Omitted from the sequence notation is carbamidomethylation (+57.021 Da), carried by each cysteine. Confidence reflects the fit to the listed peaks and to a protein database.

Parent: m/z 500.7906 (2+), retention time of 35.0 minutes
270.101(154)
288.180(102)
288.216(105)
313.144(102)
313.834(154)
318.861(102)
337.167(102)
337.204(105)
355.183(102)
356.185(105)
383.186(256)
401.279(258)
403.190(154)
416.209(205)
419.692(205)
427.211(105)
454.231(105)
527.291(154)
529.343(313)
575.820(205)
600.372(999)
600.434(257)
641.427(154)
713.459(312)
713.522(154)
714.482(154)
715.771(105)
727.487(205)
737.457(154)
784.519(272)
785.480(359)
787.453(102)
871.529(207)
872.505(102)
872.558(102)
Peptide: ESAIAQILR
How sure: toss-up, 50%
Other contenders: ESAIAQIIR [toss-up, 50%]
The I/L forms fit the peaks equally well.
Assignments for the first candidate: 270.101 b3-H2O | 383.186 b4-H2O | 401.279 y3 | 454.231 b5-H2O | 529.343 y4 | 600.372 y5 | 713.459 y6 | 784.519 y7 | 871.529 y8

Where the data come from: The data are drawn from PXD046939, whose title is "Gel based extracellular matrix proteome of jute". The material is from Corchorus olitorius. The sample: strain: O-4; material: seedling. Digestion enzyme: trypsin. Instrument used: TripleTOF 6600.